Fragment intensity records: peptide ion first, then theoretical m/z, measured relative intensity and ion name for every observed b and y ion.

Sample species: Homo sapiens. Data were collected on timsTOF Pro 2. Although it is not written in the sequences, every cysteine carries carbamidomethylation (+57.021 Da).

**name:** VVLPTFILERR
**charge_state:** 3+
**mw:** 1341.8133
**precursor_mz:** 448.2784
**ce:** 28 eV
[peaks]
[331.220:68] (y2)
[417.253:81] (y6^2)
[460.263:60] (y3)
[467.777:50] (y7^2)
[516.303:98] (y8^2)
[572.846:100] (y9^2)
[573.347:73] (y4)
[622.380:93] (y10^2)
[686.431:70] (y5)
[833.499:37] (y6)
[1031.600:45] (y8)

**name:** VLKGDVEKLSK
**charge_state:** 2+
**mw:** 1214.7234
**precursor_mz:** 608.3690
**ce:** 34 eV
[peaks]
[234.145:26] (y2)
[347.229:93] (y3)
[398.276:34] (b4)
[475.324:17] (y4)
[513.303:29] (b5)
[604.366:35] (y5)
[703.435:38] (y6)
[741.414:26] (b7)
[818.462:15] (y7)
[869.509:21] (b8)
[875.483:100] (y8)
[982.593:40] (b9)
[1003.578:40] (y9)
[1069.625:31] (b10)
[1116.662:21] (y10)

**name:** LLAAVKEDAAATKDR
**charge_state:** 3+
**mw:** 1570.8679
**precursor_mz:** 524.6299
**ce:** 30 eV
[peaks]
[295.666:41] (y5^2)
[298.213:38] (b3)
[331.185:48] (y6^2)
[418.241:77] (y3)
[420.745:28] (b8^2)
[468.318:31] (b5)
[488.738:33] (y9^2)
[519.289:51] (y4)
[552.786:64] (y10^2)
[590.326:40] (y5)
[602.320:44] (y11^2)
[637.839:59] (y12^2)
[661.363:28] (y6)
[673.357:100] (y13^2)
[699.385:38] (b14^2)
[729.899:39] (y14^2)
[732.400:52] (y7)
[840.483:29] (b8)
[847.427:34] (y8)
[911.520:20] (b9)
[976.469:57] (y9)
[982.557:21] (b10)
[1104.564:22] (y10)
[1274.670:17] (y12)

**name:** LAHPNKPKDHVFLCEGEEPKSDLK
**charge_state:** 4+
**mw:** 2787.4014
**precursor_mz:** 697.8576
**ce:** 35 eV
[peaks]
[260.197:95] (y2)
[267.145:84] (b5^2)
[322.187:94] (b3)
[462.256:74] (y4)
[501.280:97] (b9^2)
[501.759:60] (y9^2)
[590.351:44] (y5)
[619.344:82] (b11^2)
[661.378:27] (b6)
[687.404:65] (y6)
[692.878:81] (b12^2)
[702.837:100] (y12^2)
[776.372:82] (y13^2)
[816.446:78] (y7)
[829.435:46] (b14^2)
[886.526:41] (b8)
[893.956:65] (b15^2)
[894.435:43] (y15^2)
[922.467:76] (b16^2)
[986.989:68] (b17^2)
[1001.553:55] (b9)
[1002.510:50] (y9)
[1051.510:48] (b18^2)
[1131.553:43] (y10)
[1138.612:39] (b10)
[1237.680:47] (b11)
[1291.583:63] (y11)
[1404.667:37] (y12)
[1551.736:37] (y13)

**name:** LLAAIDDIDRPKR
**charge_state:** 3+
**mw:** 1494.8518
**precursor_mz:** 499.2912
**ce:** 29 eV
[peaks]
[227.175:19] (b2)
[278.688:2] (y4^2)
[298.213:16] (b3)
[392.743:26] (y6^2)
[400.267:27] (y3)
[450.257:10] (y7^2)
[507.770:19] (y8^2)
[556.368:22] (y4)
[564.312:15] (y9^2)
[597.361:12] (b6)
[599.831:19] (y10^2)
[635.349:100] (y11^2)
[671.395:15] (y5)
[691.891:21] (y12^2)
[1014.533:12] (y8)
[1096.600:5] (b10)

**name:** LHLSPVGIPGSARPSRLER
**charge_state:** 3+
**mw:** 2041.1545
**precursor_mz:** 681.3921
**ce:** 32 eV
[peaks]
[251.150:69] (b2)
[364.234:72] (b3)
[451.266:100] (b4)
[613.342:56] (y11^2)
[669.884:75] (y12^2)
[698.394:82] (y13^2)
[796.455:78] (y15^2)
[817.493:62] (b8)
[839.971:84] (y16^2)
[896.513:88] (y17^2)
[934.529:59] (b18^2)

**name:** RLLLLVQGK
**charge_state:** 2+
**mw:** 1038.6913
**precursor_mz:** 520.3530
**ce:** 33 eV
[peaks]
[332.193:73] (y3)
[383.277:43] (b3)
[431.261:67] (y4)
[496.361:43] (b4)
[544.345:31] (y5)
[609.445:100] (b5)
[657.429:38] (y6)
[708.513:77] (b6)
[836.572:33] (b7)
[883.598:68] (y8)
[893.593:31] (b8)

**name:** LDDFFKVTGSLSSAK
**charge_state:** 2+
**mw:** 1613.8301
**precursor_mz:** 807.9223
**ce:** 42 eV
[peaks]
[305.182:54] (y3)
[344.145:50] (b3)
[392.214:4] (y4)
[491.214:29] (b4)
[505.298:44] (y5)
[592.330:38] (y6)
[638.282:24] (b5)
[649.352:40] (y7)
[750.399:70] (y8)
[766.377:33] (b6)
[849.468:100] (y9)
[865.445:22] (b7)
[966.493:23] (b8)
[977.563:49] (y10)
[1110.547:26] (b10)
[1124.631:22] (y11)
[1223.631:28] (b11)